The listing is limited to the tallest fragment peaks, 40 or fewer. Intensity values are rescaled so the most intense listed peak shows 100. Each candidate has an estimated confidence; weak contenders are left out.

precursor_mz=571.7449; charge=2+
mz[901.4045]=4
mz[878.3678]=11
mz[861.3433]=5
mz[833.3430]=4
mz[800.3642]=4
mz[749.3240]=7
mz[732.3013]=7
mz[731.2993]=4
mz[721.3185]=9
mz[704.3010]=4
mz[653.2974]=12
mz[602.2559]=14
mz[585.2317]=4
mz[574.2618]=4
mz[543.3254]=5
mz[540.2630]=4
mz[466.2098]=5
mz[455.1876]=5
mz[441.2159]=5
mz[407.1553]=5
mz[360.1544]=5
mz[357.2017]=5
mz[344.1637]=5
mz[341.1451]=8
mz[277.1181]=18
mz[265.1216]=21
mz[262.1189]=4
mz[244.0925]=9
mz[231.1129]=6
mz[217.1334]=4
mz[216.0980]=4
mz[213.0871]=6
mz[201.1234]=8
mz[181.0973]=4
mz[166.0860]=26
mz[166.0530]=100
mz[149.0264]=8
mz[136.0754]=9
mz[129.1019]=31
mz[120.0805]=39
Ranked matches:
1) FPDQNFEVM(ox) | 0.99
Molecular formula: C51H71N11O17S
Monoisotopic mass: 1141.4750 Da
Precursor mass error: +0.2 ppm
From protein: Bromodomain adjacent to zinc finger domain protein 2A (BAZ2A, Q9UIF9)
Position in protein: 171-179
Protein's organism: Homo sapiens
Order taken from the database: F1-D3, Q4-N5
Fragment ions:
imm(F) 120.0805
y1+ 166.0530
y2-CH4SO+ 201.1234
int(PD) 213.0871
int(DQ-CO) 216.0980
a2+ 217.1334
int(DQ) 244.0925
int(NF) 262.1189
y2+ 265.1216
int(FE) 277.1181
int(PDQ) 341.1451
b3+ 360.1544
int(PDQN) 455.1876
a5+ 574.2618
b5-NH3+ 585.2317
b5+ 602.2559
int(PDQNFE) 731.2993
b6-NH3+ 732.3013
b6+ 749.3240
b7-NH3+ 861.3433
b7+ 878.3678

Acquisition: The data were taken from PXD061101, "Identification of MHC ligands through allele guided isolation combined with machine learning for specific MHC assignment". Organism of origin: Homo sapiens. Recorded for this sample: strain: LP-1; material: cell line MHC class I immunopeptides; extract: 35% acetonitrile C18 elution. No digest: the peptides were measured without adding a protease. Acquisition details: instrument Q Exactive, fragmentation HCD.